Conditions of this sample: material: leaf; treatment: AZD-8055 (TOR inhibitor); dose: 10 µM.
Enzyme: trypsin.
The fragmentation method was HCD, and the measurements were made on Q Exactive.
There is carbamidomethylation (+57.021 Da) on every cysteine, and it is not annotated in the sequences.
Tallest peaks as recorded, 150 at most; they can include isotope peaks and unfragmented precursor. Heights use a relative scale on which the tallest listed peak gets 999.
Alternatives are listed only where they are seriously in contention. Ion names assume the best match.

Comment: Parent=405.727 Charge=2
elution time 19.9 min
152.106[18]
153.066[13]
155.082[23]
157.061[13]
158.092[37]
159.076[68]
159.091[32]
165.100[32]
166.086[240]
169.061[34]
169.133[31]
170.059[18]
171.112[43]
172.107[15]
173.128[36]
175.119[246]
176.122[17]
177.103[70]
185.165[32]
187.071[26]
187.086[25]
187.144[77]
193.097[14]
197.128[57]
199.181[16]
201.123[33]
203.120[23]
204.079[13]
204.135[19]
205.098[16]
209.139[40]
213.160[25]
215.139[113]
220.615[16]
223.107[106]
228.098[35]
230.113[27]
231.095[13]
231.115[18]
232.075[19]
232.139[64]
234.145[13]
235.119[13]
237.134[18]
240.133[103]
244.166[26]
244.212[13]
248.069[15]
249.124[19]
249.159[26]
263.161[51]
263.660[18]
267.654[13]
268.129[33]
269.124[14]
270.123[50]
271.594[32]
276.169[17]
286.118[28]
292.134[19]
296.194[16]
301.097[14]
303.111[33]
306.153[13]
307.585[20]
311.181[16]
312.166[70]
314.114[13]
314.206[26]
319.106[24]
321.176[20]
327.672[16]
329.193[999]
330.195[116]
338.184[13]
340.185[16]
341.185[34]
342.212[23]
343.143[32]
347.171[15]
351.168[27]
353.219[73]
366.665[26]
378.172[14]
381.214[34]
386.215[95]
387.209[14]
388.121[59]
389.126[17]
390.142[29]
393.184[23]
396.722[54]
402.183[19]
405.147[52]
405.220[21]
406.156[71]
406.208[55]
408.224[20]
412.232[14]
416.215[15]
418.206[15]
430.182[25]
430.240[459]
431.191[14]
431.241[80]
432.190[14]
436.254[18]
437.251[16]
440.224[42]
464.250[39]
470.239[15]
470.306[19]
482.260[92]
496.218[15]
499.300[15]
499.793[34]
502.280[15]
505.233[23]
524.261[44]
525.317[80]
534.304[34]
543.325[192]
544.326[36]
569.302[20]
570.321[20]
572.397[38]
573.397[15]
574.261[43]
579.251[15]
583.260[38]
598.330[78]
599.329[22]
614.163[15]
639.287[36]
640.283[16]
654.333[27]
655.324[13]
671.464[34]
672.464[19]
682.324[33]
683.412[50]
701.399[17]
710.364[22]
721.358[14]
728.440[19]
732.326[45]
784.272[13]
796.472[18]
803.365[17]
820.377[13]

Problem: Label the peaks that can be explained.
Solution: y1+ (175.119), y2+ (232.139), y3+ (329.193), y4+ (430.240), y5+ (543.325), b2+ (169.061), b3+ (268.129), b4+ (381.214), b5+ (482.260), y1-NH3+ (158.092), y3-H2O+ (311.181), y3-NH3+ (312.166), y4-H2O+ (412.232), y5-H2O+ (525.317), y5-H2O++ (263.161), b5-H2O+ (464.250), a3+ (240.133), a4+ (353.219), prec-H2O++ (396.722), PG internal (155.082), VL-CO internal (185.165), LT-CO internal (187.144), LT-H2O internal (197.128), VL internal (213.160), LT internal (215.139), VLT-H2O internal (296.194), VLT internal (314.206), y1+ isotope (176.122), y5-H2O++ isotope (263.660), y3+ isotope (330.195), y4+ isotope (431.241), y5+ isotope (544.326)

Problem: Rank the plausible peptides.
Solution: [-17.0265]-QGVLTPGR
Certainty: secure
Other candidates: none